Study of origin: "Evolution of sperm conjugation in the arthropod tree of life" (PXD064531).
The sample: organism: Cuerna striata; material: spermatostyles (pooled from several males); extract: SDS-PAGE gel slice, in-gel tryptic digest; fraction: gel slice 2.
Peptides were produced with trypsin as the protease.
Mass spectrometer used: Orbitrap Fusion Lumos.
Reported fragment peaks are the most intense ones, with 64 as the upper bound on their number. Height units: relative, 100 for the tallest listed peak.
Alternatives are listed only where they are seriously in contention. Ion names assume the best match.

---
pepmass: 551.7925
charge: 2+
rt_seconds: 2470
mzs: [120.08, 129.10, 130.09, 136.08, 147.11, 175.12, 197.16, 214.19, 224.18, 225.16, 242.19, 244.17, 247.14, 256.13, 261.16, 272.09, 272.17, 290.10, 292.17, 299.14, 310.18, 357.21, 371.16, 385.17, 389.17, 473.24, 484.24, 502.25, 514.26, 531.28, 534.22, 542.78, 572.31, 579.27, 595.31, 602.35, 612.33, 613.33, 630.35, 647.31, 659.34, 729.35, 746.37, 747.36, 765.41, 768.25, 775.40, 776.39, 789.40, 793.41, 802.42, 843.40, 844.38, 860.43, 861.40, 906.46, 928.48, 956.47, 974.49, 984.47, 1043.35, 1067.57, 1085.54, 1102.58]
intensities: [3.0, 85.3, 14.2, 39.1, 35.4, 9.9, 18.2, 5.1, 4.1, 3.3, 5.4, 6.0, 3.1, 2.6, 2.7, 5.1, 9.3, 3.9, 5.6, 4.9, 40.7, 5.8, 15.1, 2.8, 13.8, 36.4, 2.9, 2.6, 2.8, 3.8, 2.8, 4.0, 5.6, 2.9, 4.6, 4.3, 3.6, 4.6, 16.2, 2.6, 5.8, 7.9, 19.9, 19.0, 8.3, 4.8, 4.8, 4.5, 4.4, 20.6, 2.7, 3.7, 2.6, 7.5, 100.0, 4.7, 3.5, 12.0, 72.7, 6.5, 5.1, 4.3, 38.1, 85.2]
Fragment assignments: 147.11 -> y1; 310.18 -> y2; 473.24 -> y3; 572.31 -> y4; 659.34 -> y5; 746.37 -> y6; 861.40 -> y7; 974.49 -> y8; 242.19 -> b2; 357.21 -> b3; 531.28 -> b5; 630.35 -> b6; 793.41 -> b7; 956.47 -> b8; 129.10 -> y1-H2O; 130.09 -> y1-NH3; 292.17 -> y2-H2O; 729.35 -> y6-NH3; 844.38 -> y7-NH3; 224.18 -> b2-H2O; 225.16 -> b2-NH3; 514.26 -> b5-NH3; 612.33 -> b6-H2O; 613.33 -> b6-NH3; 775.40 -> b7-H2O; 776.39 -> b7-NH3; 214.19 -> a2; 602.35 -> a6; 765.41 -> a7; 928.48 -> a8; 1102.58 -> parent; 272.09 -> int DSS-H2O; 290.10 -> int DSS; 389.17 -> int DSSV; 136.08 -> Y immonium
Sequence: KIDSSVYYK
Certainty: firm, 99%
Molecular formula: C51H79N11O16
Precursor error: -0.2 ppm
Explained intensity: 78%
Cleavages seen: 8 of 8
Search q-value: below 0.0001
Protein match: Uncharacterized protein (g.18179, A0A1B6FYU9)
Protein positions: 402-410
Neutral mass: 1101.570 Da
Residues the ladder does not order: none